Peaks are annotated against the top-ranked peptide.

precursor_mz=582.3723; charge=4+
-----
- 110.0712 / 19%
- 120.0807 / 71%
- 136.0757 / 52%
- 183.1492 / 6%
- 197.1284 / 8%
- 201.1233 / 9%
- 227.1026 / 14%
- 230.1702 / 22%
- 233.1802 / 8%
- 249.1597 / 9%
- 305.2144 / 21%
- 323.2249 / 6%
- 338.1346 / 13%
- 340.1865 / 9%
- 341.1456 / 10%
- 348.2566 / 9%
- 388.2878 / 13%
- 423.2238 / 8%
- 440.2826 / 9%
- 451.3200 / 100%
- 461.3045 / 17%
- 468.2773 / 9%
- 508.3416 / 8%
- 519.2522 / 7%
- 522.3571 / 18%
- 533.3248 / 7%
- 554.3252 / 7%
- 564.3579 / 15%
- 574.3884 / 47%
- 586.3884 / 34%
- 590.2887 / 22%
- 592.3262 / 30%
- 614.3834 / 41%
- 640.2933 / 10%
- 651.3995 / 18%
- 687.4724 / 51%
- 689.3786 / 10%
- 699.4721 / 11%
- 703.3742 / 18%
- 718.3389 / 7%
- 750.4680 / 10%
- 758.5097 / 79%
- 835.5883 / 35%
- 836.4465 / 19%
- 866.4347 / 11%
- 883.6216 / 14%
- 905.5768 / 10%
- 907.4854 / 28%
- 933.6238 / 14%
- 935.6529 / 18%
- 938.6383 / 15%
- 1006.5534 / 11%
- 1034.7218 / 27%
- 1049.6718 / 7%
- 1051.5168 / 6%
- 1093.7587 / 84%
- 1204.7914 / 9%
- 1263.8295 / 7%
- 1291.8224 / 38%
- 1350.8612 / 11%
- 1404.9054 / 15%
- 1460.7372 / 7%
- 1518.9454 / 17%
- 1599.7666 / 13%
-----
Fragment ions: 451.3200: y1 +K(+304.21), 883.6216: y2 +K(+304.21), 1093.7587: y4 +PI, 1350.8612: y6 +EQ, 461.3045: b2 +(+304.21)-GV, 574.3884: b3 +L, 687.4724: b4 +L, 758.5097: b5 +A, 905.5768: b6 +F, 1204.7914: y5-17, 120.0807: immonium F, 305.2144: cleaved tag
Plausible peptides: {"(+304.21)-GVLLAFAEQPIK(+304.21)K(+304.21)": "firm"}
Mods: a TMTpro tag on the N-terminus, a TMTpro tag on K12 and a TMTpro tag on K13 | Formula: C91[13C]21H187N19[15N]6O26 | Mass error: -0.2 ppm | Cleavages seen: 9 of 12 | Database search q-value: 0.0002 | Protein: FGGY carbohydrate kinase domain-containing protein (Fggy, F1LSP9) | Location: 62-74

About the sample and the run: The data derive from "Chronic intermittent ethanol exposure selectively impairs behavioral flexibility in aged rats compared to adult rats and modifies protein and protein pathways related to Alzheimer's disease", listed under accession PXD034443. Species sampled: Rattus norvegicus. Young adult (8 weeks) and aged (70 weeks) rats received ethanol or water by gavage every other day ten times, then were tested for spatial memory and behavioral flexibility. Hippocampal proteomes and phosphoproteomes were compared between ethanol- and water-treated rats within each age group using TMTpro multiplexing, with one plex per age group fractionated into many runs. Experimental condition: material: hippocampus; time: young adult (8 weeks old at start); tmt mix: ethanol gavage and water gavage rats; fraction: 23. Digest: trypsin. The mass spectrometer used for acquisition was Q Exactive HF.